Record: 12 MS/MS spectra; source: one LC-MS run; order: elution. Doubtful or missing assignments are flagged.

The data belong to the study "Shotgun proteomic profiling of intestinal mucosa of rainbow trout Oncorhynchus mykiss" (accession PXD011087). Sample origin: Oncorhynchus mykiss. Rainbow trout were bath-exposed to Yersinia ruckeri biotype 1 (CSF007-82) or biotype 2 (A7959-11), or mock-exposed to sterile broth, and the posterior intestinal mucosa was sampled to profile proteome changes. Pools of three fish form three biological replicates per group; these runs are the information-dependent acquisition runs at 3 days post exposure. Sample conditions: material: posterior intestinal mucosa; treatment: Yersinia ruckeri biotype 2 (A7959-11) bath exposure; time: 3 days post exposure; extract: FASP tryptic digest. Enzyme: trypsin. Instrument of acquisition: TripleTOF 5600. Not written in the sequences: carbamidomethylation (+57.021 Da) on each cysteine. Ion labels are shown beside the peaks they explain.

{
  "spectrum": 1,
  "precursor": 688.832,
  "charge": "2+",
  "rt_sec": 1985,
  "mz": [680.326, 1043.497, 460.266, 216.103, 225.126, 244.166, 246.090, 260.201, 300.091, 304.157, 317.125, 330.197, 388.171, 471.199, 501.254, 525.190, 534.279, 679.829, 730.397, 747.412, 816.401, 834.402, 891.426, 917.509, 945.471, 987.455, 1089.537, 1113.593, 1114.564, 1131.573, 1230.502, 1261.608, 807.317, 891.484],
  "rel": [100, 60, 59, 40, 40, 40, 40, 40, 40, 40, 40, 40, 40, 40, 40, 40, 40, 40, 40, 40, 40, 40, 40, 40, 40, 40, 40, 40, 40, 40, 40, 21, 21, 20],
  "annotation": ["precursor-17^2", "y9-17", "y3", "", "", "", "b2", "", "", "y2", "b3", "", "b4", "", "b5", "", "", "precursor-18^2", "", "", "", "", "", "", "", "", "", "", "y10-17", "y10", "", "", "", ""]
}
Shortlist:
  NMAAIDVSDRER	0.99

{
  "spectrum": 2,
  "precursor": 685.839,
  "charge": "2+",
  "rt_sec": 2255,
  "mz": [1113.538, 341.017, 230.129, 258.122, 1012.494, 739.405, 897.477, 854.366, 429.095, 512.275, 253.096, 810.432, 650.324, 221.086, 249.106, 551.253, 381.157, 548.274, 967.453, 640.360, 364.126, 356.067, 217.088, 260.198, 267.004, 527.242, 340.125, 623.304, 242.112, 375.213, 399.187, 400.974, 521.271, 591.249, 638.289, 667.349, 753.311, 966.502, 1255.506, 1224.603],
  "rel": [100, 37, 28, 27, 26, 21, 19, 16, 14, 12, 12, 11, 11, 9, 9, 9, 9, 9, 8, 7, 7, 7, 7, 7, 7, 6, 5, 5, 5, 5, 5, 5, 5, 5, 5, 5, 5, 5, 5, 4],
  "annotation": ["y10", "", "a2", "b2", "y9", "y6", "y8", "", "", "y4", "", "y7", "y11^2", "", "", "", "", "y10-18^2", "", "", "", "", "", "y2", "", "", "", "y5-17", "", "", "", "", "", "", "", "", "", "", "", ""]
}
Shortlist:
  AWTDSAVQHDIK	0.99

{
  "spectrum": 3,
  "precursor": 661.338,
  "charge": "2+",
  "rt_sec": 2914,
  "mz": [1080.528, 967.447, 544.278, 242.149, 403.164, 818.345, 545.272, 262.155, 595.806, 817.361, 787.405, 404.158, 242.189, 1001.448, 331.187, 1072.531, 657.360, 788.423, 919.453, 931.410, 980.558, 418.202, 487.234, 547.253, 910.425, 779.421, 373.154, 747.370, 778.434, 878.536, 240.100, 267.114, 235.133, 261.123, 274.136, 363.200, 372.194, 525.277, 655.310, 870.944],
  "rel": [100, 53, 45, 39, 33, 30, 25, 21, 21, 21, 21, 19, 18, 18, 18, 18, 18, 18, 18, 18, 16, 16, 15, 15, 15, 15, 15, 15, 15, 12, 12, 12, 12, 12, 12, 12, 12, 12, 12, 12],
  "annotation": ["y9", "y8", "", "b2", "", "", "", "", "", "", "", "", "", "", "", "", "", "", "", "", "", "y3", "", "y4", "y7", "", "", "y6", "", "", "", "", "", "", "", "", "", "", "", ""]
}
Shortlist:
  LQIGYSIEENR	0.99

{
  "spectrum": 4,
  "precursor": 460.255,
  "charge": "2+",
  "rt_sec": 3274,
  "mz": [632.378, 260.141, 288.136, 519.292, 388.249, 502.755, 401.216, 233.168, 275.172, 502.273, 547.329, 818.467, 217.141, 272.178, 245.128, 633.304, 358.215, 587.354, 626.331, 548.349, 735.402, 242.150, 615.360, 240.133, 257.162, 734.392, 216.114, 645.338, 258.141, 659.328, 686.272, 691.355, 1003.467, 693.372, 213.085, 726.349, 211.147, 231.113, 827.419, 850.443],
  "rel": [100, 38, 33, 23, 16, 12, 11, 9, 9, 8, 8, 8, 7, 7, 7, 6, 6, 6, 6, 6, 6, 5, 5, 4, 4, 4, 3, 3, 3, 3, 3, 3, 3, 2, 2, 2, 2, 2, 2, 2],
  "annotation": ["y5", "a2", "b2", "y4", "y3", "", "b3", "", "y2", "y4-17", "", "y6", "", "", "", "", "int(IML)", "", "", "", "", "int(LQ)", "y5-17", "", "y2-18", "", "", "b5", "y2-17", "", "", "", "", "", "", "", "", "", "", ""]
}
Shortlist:
  TWIMLQK	0.99

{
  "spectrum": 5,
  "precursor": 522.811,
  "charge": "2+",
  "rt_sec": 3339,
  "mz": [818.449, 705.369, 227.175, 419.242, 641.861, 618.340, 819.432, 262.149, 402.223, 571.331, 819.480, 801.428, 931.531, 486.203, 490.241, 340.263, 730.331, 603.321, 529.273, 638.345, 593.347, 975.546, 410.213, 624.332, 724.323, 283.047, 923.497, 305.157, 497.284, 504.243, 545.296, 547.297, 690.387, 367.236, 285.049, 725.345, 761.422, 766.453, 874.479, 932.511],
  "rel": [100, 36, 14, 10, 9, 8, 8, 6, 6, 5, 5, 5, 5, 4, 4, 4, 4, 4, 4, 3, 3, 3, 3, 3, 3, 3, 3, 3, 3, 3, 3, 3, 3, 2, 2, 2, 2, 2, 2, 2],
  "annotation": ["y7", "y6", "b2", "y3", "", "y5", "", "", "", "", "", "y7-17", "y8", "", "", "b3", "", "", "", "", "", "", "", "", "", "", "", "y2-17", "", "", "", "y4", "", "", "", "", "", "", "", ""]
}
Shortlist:
  LILSAQPFR	0.99

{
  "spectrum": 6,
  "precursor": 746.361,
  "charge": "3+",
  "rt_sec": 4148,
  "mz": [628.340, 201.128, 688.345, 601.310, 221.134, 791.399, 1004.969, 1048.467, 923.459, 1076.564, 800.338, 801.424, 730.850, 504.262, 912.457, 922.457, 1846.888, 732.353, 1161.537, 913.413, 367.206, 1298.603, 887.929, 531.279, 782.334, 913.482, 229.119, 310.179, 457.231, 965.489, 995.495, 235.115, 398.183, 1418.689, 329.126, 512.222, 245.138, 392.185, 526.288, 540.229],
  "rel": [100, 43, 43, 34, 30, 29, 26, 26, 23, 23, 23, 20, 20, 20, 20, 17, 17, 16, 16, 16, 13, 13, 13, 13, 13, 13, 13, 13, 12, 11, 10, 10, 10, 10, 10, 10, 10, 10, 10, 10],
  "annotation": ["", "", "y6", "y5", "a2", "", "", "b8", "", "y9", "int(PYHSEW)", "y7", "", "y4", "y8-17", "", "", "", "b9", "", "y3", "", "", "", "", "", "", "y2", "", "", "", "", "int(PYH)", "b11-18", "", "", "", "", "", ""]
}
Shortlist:
  TFPYHSEWIFQLSPHGYK	0.90

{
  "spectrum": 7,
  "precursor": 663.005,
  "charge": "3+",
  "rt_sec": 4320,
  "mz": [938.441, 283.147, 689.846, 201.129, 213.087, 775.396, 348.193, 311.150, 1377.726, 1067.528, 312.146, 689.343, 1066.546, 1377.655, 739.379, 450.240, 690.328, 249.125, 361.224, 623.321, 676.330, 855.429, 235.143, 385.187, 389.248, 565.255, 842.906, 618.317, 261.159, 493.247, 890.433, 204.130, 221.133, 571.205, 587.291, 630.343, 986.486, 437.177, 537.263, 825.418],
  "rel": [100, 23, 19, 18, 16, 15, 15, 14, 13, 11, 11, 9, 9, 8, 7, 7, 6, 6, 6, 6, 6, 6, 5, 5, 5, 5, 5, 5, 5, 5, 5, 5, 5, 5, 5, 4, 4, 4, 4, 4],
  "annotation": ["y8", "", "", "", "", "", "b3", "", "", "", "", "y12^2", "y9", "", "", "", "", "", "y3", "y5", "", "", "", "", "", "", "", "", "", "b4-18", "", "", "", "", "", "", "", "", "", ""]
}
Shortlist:
  SIFYVPDVKPSMFDVSR	0.90

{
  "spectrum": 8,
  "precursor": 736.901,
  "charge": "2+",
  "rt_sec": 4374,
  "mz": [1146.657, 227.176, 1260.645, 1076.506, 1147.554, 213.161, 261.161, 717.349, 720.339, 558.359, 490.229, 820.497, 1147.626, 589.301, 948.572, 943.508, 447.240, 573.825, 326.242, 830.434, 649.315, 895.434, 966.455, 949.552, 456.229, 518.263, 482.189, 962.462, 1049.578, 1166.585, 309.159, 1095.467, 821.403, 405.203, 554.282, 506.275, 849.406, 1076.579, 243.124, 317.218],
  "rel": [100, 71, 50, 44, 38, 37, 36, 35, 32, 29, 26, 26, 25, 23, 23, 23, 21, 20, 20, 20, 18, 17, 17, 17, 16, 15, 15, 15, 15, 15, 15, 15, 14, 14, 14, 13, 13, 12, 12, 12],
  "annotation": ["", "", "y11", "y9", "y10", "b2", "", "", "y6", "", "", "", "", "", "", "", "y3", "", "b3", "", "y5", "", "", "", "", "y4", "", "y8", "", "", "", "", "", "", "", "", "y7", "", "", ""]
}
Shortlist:
  VILANLEAMAWNK	0.99

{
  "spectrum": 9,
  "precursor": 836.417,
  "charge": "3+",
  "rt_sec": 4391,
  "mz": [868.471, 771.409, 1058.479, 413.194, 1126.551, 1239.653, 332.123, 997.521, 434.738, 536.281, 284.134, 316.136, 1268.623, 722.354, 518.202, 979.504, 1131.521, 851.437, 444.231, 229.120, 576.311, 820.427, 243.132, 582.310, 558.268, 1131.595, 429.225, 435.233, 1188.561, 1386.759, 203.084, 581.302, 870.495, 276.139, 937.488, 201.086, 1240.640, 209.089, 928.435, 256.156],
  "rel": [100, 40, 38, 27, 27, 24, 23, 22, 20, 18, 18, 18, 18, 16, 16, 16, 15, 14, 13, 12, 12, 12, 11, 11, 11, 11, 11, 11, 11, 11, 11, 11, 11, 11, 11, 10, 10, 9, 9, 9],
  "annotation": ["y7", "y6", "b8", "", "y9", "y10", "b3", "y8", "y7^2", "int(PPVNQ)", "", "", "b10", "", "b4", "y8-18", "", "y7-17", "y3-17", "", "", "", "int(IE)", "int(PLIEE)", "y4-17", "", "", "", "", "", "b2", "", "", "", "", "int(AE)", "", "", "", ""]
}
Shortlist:
  MAEWKPWEPLIEEPPVNQWK	0.90

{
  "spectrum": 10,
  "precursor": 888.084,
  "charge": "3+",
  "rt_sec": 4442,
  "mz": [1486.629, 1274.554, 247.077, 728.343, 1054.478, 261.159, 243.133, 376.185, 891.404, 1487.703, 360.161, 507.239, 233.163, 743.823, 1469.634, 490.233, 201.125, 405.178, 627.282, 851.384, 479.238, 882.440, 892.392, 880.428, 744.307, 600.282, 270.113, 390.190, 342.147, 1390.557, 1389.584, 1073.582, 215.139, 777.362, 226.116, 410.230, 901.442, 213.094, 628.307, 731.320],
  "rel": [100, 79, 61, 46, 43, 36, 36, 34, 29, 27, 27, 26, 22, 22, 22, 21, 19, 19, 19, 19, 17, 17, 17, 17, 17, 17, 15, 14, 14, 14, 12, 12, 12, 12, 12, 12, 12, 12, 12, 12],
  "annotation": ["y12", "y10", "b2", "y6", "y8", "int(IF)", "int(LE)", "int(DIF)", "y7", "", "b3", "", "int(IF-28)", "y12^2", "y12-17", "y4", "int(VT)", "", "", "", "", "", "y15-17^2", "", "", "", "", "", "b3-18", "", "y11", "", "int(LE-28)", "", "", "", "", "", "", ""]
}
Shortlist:
  MDIFLEIVTNPDGYYYTHNSNR	0.90

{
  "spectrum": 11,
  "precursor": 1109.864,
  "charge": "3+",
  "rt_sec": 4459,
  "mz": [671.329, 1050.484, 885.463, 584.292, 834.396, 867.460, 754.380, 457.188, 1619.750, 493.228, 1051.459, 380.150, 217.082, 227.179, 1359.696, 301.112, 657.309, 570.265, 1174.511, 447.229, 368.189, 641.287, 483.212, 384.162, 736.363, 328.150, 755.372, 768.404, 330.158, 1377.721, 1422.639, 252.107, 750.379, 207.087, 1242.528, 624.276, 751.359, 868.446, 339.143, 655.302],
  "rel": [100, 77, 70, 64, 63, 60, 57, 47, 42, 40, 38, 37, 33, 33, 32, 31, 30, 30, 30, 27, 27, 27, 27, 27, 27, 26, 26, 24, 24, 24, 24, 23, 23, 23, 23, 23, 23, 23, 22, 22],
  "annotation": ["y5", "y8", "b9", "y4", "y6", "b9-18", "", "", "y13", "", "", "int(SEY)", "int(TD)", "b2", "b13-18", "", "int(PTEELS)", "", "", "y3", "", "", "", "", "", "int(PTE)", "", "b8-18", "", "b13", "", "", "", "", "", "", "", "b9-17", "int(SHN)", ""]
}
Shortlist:
  LLGTDGQTVISEYIMSPTEELSEYSHNWK	0.90

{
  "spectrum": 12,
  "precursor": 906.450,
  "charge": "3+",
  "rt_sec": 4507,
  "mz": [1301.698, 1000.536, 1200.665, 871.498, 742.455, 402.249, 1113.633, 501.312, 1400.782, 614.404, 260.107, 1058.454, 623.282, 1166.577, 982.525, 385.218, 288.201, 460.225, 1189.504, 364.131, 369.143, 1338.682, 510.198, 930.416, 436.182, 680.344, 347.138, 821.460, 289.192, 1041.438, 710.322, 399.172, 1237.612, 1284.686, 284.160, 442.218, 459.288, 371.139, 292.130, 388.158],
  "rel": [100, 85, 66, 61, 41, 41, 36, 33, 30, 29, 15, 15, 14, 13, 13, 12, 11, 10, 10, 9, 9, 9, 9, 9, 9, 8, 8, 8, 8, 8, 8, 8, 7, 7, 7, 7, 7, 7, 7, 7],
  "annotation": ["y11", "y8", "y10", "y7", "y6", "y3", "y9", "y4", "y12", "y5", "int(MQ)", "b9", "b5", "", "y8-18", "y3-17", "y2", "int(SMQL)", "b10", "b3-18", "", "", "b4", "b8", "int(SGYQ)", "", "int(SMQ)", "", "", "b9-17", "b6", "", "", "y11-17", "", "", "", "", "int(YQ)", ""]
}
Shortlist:
  YSMQLSGYQMQVTSLEEQLVNLR	0.80
  FSM[Oxidation]QLSGYQMQVTSLEEQLVNLR	0.20
Different peptides fit this precursor.